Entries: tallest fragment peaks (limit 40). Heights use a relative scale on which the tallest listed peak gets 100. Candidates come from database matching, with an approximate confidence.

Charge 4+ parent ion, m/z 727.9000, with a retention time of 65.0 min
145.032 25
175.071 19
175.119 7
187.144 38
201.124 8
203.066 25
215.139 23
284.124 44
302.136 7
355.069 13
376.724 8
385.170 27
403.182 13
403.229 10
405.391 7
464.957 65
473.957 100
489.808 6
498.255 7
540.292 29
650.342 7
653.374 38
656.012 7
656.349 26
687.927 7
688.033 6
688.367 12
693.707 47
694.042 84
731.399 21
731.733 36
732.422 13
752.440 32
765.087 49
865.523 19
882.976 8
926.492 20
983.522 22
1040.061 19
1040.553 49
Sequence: VSKDSVTILNSGEDKIEDILVLHLDR
ID confidence: highly likely, 90%
Formula: C126H214N34O44 | Share of listed intensity explained: 68% | Protein match: Inositol polyphosphate 5-phosphatase OCRL (OCRL, Q01968) | Residues: 638-663 | Taxon: Homo sapiens | Precursor neutral mass: 2907.571 Da | Residues the ladder does not order: V1-V6, G12-D18, L24-D25
Matched peaks: 175.071 [internal DS-CO], 175.119 [y1+], 187.144 [internal TI-CO], 201.124 [internal VT], 203.066 [internal DS], 215.139 [internal TI], 284.124 [internal DSV-H2O], 302.136 [internal DSV], 376.724 [y6++], 403.182 [internal DSVT], 403.229 [y3+], 489.808 [y8++], 540.292 [y4+], 653.374 [y5+], 656.012 [y17+++], 693.707 [y18+++], 694.042 [y18+++ isotope], 731.399 [y19+++], 731.733 [y19+++ isotope], 752.440 [y6+], 765.087 [y20+++], 865.523 [y7+], 882.976 [y15++], 926.492 [y16++], 983.522 [y17++], 1040.061 [y18++], 1040.553 [b10-NH3+]

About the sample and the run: The material is from Homo sapiens. These are HCD spectra.